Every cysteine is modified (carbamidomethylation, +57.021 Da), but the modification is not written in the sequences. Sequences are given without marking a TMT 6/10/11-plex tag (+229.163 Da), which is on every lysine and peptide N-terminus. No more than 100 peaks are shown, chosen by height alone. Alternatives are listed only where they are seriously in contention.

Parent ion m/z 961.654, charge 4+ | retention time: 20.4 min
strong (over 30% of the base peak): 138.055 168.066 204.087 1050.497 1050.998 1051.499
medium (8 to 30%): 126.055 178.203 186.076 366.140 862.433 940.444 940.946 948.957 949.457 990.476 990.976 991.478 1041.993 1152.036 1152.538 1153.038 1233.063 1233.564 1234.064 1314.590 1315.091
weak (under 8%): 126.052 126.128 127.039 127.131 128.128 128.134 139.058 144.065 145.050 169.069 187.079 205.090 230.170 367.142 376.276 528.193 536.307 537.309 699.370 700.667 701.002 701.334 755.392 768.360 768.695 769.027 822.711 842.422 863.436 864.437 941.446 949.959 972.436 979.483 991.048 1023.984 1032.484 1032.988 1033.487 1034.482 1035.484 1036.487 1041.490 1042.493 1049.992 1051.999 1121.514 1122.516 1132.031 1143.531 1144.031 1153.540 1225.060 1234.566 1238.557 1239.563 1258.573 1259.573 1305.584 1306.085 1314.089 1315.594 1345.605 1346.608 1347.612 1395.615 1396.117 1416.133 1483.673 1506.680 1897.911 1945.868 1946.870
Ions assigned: 376.276 [y1] | 536.307 [y2] | 699.370 [y3] | 862.433 [y4] | 1121.514 [y7] | 1258.573 [y8] | 1345.605 [y9] | 1035.484 [b8] | 138.055 [ox HexNAc fragment] | 144.065 [ox HexNAc fragment] | 168.066 [ox HexNAc-2H2O] | 186.076 [ox HexNAc-H2O] | 204.087 [ox HexNAc] | 366.140 [ox HexHexNAc] | 528.193 [ox Hex2HexNAc] | 700.667 [Y1(3+)] | 768.360 [Y2(3+)] | 948.957 [Y0(2+)] | 1050.497 [Y1(2+)] | 1152.036 [Y2(2+)] | 1233.063 [Y3(2+)] | 1314.089 [Y4(2+)] | 230.170 [tag ion] | 126.128 [tag reporter] | 127.131 [tag reporter] | 128.128 [tag reporter] | 128.134 [tag reporter] | 139.058 [ox HexNAc fragment isotope] | 169.069 [ox HexNAc-2H2O isotope] | 187.079 [ox HexNAc-H2O isotope] | 205.090 [ox HexNAc isotope] | 367.142 [ox HexHexNAc isotope] | 537.309 [y2 isotope] | 701.002 [Y1(3+) isotope] | 701.334 [Y1(3+) 2nd isotope] | 768.695 [Y2(3+) isotope] | 769.027 [Y2(3+) 2nd isotope] | 863.436 [y4 isotope] | 864.437 [y4 2nd isotope] | 949.457 [Y0(2+) isotope] | 949.959 [Y0(2+) 2nd isotope] | 1036.487 [b8 isotope] | 1050.998 [Y1(2+) isotope] | 1051.499 [Y1(2+) 2nd isotope] | 1051.999 [Y1(2+) 3rd isotope] | 1122.516 [y7 isotope] | 1152.538 [Y2(2+) isotope] | 1153.038 [Y2(2+) 2nd isotope] | 1153.540 [Y2(2+) 3rd isotope] | 1233.564 [Y3(2+) isotope] | 1234.064 [Y3(2+) 2nd isotope] | 1234.566 [Y3(2+) 3rd isotope] | 1259.573 [y8 isotope] | 1314.590 [Y4(2+) isotope] | 1315.091 [Y4(2+) 2nd isotope] | 1315.594 [Y4(2+) 3rd isotope] | 1346.608 [y9 isotope] | 1347.612 [y9 2nd isotope]
Suggested sequence: ANHSHSGDYYCK with an N-glycan of about 1947 Da, composition not settled 0.90

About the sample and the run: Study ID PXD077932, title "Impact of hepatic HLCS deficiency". The sample was obtained from Mus musculus. Sample details: run type: fraction series; material: liver; genotype: Hlcs floxed; time: 24 h fasted; tmt mix: eGFP-injected control and iCre-injected Hlcs liver knockout; fraction: 18. enzyme=trypsin. Acquisition: HCD on Orbitrap Fusion Lumos.